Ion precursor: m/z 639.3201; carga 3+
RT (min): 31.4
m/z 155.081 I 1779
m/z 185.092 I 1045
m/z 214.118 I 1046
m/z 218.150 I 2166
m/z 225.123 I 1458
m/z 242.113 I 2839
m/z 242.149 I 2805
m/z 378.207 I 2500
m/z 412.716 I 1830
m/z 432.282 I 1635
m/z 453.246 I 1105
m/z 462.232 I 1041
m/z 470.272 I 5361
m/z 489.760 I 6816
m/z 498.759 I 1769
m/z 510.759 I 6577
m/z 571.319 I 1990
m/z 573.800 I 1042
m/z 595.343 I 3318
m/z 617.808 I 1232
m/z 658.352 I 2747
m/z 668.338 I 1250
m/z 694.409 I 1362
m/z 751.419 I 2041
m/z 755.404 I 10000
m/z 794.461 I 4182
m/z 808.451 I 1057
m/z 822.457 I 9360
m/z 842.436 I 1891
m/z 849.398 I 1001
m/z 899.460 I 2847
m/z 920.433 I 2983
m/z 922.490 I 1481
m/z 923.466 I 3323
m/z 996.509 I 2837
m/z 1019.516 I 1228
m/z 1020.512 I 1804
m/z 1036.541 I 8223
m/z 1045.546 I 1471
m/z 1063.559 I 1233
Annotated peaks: 470.272 y4, 571.319 y5 +T, 658.352 y6 +S, 755.404 y7 +P, 378.207 y7^2+, 842.436 y8 +S, 899.460 y9 +G, 996.509 y10 +P, 498.759 y10^2+, 849.398 b9, 920.433 b10 +A, 453.246 y4-NH3, 412.716 y8-H2O^2+, 751.419 b9-H3PO4, 822.457 b10-H3PO4, 1063.559 b13-H3PO4, 155.081 int(PG), 185.092 int(SP), 214.118 int(GGV), 242.113 int(PGS)
Best candidate: AAS[Phospho]LRGGVGAPGSPSTPPTR
ID confidence: very high, 99%
Modifications: phosphorylation on S3; Chemical formula: C77H131N26O29P; Explained intensity: 52%; Bonds covered: 8 of 19; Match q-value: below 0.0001; Source protein: Protein phosphatase 1H (Ppm1h, Q3UYC0); Position in protein: 208-227; Protein's organism: Mus musculus
Probable second peptide in the scan: LQNNNVYTIAK (2+), giving 218.150 y2, 242.149 b2, 432.282 y4, 595.343 y5, 694.409 y6, 808.451 y7, 1036.541 y9

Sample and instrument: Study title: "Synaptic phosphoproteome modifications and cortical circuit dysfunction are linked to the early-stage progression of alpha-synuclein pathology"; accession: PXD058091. The sample originates from Mus musculus. Conditions of this sample: strain: C57; material: sensorimotor cortex homogenate; treatment: alpha-synuclein preformed fibrils; time: 3 months post-injection; extract: phosphopeptide enrichment (PolyMAC). The proteins underwent trypsin digestion. Mass spectrometer Orbitrap Fusion Lumos, fragmentation HCD.